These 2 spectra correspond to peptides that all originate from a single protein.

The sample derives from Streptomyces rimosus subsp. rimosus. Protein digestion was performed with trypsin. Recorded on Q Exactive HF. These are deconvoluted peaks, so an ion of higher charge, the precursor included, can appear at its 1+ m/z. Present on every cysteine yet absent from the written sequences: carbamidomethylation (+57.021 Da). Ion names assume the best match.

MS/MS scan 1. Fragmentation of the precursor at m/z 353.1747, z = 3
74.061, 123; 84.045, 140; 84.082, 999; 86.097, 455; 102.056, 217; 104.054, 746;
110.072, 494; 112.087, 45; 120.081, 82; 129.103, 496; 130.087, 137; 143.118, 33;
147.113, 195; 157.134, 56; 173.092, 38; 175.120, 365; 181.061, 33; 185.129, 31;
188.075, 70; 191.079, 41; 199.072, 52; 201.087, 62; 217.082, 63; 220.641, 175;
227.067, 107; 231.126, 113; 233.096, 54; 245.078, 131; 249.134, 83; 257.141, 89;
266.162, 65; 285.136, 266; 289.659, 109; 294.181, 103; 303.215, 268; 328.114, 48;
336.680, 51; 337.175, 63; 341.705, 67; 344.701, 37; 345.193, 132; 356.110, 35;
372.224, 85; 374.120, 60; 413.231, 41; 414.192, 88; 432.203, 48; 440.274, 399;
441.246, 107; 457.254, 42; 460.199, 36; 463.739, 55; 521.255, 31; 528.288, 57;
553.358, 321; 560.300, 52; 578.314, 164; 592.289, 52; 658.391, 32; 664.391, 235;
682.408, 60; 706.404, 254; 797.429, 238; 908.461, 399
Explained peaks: y1 +R (175.12), y2 +K (303.22), y3 +H (440.27), y3++ (220.64), y4 +L (553.36), y5 +E (682.41), y5++ (341.71), y6 +D (797.43), y7++ +E (463.74), y5-H2O (664.39), y7-H2O (908.46), a2 (233.10), internal-ED-CO (217.08), internal-ED-H2O (227.07), internal-ED (245.08), internal-HK (266.16), internal-EDE-H2O (356.11), internal-EDE (374.12), immonium E-H2O (84.05), immonium K-NH3 (84.08), immonium L/I (86.10), immonium E (102.06), immonium M (104.05), immonium H (110.07), immonium R-NH3 (112.09)
Top candidate: MEDELHKR
Est. probability: 99%
Also possible: n/a

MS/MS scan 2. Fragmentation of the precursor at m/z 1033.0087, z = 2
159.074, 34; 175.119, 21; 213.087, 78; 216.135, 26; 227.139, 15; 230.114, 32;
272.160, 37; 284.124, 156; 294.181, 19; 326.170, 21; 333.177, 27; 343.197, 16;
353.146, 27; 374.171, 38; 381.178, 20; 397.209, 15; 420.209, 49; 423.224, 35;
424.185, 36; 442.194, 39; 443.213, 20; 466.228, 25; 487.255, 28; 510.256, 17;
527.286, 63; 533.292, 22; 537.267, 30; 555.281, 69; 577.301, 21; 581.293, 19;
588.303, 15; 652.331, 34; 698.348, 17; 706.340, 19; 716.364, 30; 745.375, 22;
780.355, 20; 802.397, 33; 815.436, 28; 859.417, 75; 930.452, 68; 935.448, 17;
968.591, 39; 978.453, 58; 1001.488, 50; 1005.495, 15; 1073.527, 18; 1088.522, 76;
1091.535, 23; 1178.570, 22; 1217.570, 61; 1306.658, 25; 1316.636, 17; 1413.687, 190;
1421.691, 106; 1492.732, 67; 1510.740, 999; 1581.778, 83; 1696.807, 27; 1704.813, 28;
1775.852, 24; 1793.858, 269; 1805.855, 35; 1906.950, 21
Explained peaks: y3 +KDA (333.18), y4 +S (420.21), y5 +L (533.29), y7 +PD (745.38), y8 +G (802.40), y9 +G (859.42), y10 +A (930.45), y11 +A (1001.49), y12 +S (1088.52), y13 +E (1217.57), y14 +V (1316.64), y15 +P (1413.69), y16 +P (1510.74), y17 +A (1581.78), y18 +D (1696.81), y19 +P (1793.86), y20 +L (1906.95), b2 +SA (159.07), b3 +L (272.16), b6 +PDA (555.28), b7 +P (652.33), y15-H2O++ (698.35), y16-H2O (1492.73), y19-H2O (1775.85), b5-H2O (466.23), b6-H2O (537.27), a6 (527.29), internal-PD (213.09), internal-SK (216.14), internal-SAA (230.11), internal-PDA (284.12), internal-PPV (294.18), internal-LPD (326.17), internal-PDAP (381.18), internal-ALPD (397.21), internal-PPVE (423.22), internal-PPVES (510.26), internal-PDAPPV (577.30), internal-PPVESA (581.29)
Top candidate: SALPDAPPVESAAGGPDLSKDA
Est. probability: 99%
Also possible: n/a

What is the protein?
ATP-dependent Clp protease ATP-binding subunit ClpC1 (clpC4, A0ABY3Z1N9).

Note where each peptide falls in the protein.
MEDELHKR (506-513), SALPDAPPVESAAGGPDLSKDA (818-839).

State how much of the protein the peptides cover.
Coverage 4% (30/839 residues).